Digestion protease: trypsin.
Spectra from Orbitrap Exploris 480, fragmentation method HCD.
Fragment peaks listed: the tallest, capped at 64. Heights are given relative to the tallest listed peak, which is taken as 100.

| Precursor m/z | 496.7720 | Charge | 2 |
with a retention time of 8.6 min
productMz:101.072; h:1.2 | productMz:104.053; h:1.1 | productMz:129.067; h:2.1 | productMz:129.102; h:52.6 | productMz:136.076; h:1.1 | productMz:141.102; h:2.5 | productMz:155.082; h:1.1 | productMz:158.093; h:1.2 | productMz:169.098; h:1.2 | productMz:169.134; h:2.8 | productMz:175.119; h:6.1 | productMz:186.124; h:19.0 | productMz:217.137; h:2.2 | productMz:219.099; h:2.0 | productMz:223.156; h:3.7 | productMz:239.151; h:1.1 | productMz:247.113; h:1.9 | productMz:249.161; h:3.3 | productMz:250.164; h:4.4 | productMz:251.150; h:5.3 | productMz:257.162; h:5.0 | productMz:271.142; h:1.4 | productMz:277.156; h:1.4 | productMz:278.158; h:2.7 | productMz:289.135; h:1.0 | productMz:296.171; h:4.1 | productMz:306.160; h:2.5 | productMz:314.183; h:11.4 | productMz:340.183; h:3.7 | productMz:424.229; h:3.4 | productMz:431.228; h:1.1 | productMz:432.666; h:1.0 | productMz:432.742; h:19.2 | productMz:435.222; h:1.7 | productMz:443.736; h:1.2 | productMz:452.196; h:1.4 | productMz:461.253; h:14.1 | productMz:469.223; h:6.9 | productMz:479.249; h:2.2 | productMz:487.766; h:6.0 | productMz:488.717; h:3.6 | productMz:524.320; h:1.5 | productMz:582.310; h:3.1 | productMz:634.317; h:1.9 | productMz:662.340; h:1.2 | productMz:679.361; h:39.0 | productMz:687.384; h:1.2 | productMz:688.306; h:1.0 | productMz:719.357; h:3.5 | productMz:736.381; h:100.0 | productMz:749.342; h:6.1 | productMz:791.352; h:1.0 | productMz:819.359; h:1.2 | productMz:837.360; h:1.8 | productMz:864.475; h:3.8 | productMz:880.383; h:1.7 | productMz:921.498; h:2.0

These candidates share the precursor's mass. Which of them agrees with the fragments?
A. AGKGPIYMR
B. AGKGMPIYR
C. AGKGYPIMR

A fits best.

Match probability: 0.99
Fragment annotation:
* 101.072 = a2
* 104.053 = M immonium
* 129.067 = b2
* 136.076 = Y immonium
* 155.082 = internal-GP
* 158.093 = y1-NH3
* 175.119 = y1
* 186.124 = internal-GK
* 239.151 = b3-H2O
* 249.161 = internal-IY-CO
* 257.162 = b3
* 277.156 = internal-IY
* 289.135 = y2-NH3
* 296.171 = b4-H2O
* 306.160 = y2
* 314.183 = b4
* 340.183 = y5^2
* 424.229 = y7-NH3^2
* 431.228 = internal-GPIY
* 432.742 = y7^2
* 452.196 = y3-NH3
* 461.253 = y8^2
* 469.223 = y3
* 487.766 = prec-H2O^2
* 524.320 = b6
* 582.310 = y4
* 662.340 = y5-NH3
* 679.361 = y5
* 687.384 = b7
* 719.357 = y6-NH3
* 736.381 = y6
* 864.475 = y7
* 921.498 = y8